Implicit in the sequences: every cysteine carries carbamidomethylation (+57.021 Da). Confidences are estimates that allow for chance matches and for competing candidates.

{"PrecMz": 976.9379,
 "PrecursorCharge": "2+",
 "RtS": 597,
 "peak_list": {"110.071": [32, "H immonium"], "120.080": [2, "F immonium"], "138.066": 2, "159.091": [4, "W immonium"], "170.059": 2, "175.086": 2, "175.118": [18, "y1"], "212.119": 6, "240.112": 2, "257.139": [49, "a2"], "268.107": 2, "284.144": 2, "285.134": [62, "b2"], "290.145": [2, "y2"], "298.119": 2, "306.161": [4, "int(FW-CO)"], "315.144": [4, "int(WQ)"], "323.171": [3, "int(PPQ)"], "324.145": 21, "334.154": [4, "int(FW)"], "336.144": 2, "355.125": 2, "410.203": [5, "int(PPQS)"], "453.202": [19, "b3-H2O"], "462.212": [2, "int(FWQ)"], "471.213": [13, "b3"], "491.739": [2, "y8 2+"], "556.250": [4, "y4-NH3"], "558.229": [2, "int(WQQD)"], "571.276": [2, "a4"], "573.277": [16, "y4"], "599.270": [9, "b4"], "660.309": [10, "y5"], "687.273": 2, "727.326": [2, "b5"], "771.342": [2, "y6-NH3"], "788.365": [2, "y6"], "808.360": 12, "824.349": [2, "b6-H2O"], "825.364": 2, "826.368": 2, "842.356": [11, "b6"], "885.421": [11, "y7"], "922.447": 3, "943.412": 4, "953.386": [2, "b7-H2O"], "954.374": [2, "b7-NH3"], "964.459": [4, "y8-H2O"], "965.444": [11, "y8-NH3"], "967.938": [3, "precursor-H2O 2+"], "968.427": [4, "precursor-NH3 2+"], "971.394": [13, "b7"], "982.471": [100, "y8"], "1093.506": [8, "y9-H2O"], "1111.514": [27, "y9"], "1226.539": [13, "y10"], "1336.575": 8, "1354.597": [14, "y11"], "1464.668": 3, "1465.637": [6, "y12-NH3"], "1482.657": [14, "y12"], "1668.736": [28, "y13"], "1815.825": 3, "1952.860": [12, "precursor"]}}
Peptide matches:
1) HFWQQDEPPQSPWDR (confidence 0.99)
Modifications: none | Chemical formula: C89H117N25O26 | Calculated monoisotopic mass: 1951.8602 Da | Cleavages seen: 12 of 14

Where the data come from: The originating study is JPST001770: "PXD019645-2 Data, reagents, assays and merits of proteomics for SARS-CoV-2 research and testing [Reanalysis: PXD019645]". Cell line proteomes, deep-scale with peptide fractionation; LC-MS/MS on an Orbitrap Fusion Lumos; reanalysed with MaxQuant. Enzyme: trypsin. MS/MS acquired on Orbitrap Fusion Lumos.